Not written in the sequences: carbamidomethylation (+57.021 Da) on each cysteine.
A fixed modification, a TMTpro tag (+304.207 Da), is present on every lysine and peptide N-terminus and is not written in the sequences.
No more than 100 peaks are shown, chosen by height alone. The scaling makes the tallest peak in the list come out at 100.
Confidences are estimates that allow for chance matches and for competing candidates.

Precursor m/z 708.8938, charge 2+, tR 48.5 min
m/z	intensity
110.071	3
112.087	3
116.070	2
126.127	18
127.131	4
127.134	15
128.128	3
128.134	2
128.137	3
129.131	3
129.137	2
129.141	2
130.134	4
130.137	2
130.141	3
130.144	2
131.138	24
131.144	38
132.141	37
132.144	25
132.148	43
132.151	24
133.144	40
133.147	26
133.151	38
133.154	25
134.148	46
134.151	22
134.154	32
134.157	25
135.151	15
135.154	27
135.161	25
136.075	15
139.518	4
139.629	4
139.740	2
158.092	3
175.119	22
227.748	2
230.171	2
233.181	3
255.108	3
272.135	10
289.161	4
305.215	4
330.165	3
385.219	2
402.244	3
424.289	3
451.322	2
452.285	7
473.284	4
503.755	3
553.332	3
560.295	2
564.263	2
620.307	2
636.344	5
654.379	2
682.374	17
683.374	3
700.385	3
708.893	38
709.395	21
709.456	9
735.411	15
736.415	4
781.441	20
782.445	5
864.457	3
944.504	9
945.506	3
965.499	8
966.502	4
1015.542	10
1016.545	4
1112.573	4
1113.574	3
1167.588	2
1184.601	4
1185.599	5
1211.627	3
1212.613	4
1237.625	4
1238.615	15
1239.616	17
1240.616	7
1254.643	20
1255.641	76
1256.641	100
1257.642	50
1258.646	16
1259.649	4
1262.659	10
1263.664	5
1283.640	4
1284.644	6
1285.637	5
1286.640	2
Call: FTEVYAINR
Confidence in the match: confident, 99%
PTMs: only the fixed ones
Error: -0.2 ppm
Intensity explained: 67%
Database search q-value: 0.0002
Protein: Periplakin (PPL, O60437)
Precursor neutral mass: 1415.773 Da
Order not fixed by the main ion series: none
What each peak is: 134.148 tag reporter, 132.148 tag reporter, 133.144 tag reporter, 708.893 prec^2, 131.144 tag reporter, 133.151 tag reporter, 132.141 tag reporter, 134.154 tag reporter, 135.154 tag reporter, 133.147 tag reporter, 133.154 tag reporter, 134.157 tag reporter, 132.144 tag reporter, 135.161 tag reporter, 131.138 tag reporter, 132.151 tag reporter, 134.151 tag reporter, 175.119 y(1), 709.395 prec^2 iso1, 781.441 b(4), 126.127 tag reporter, 682.374 b(3), 135.151 tag reporter, 127.134 tag reporter, 735.411 y(6), 136.075 Y immonium, 1015.542 b(6), 272.135 y(2)-NH3, 944.504 b(5), 965.499 y(8), 452.285 b(1), 636.344 y(5), 782.445 b(4) iso1, 966.502 y(8) iso1, 289.161 y(2), 1016.545 b(6) iso1, 736.415 y(6) iso1, 473.284 y(4), 130.134 tag reporter, 127.131 tag reporter, 305.215 tag ion, 128.137 tag reporter, 864.457 y(7), 158.092 y(1)-NH3, 683.374 b(3) iso1, 424.289 a(1), 129.131 tag reporter, 130.141 tag reporter, 330.165 internal TEV, 945.506 b(5) iso1, 128.128 tag reporter, 112.087 R-NH3 immonium, 700.385 prec-NH3^2, 553.332 b(2), 402.244 y(3), 130.144 tag reporter, 128.134 tag reporter, 654.379 a(3), 129.141 tag reporter, 385.219 y(3)-NH3, 130.137 tag reporter, 129.137 tag reporter

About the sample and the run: The analysed material came from Homo sapiens. Sample details: material: cells. Digestion was done with trypsin. The fragmentation method was HCD.